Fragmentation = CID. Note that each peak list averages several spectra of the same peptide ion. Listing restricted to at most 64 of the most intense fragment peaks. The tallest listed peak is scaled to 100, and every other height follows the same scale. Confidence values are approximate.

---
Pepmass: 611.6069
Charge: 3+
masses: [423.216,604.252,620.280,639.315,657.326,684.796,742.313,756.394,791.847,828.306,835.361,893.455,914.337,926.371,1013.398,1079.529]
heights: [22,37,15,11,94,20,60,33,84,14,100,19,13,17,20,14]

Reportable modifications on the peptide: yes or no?
Yes, it has carbamidomethylation on C6.

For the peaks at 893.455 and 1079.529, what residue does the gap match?
Between the peaks lies a gap of 186.074, matching tryptophan (W), for which the residue mass is 186.079.

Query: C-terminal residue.
Lysine, i.e. K.

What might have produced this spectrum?
- YSVDEC[Carbamidomethyl]WHVPHFEK (secure, 99%)

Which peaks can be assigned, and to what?
423.22 y3, 657.33 y5, 756.39 y6, 893.46 y7, 1079.53 y8, 620.28 y9^2, 684.80 y10^2, 742.31 y11^2, 791.85 y12^2, 835.36 y13^2, 639.32 y5-18

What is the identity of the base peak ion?
The peak at m/z 835.361 comes from y13^2, that is, the last 13 residues (SVDECWHVPHFEK), charge 2+.

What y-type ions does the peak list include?
y3, y5, y6, y7, y8, y9, y10, y11, y12 and y13.

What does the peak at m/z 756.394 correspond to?
Peak m/z 756.394 -> y6: the last 6 residues (VPHFEK), charge 1+.